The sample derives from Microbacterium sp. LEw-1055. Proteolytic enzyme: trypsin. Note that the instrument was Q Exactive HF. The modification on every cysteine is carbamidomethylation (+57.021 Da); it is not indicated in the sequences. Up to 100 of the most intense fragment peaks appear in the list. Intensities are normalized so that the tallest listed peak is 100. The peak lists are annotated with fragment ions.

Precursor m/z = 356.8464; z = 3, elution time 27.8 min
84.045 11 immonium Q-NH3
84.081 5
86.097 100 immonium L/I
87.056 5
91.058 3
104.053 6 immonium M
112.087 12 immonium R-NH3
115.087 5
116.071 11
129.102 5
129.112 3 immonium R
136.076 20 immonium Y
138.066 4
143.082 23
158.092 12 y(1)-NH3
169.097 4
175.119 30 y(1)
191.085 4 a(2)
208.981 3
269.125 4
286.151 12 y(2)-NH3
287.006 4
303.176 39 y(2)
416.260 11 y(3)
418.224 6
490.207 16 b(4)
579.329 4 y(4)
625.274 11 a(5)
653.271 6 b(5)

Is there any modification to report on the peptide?
Negative.

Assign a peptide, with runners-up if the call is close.
1. SMRDYIQR (confident)

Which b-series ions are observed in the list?
b4 and b5.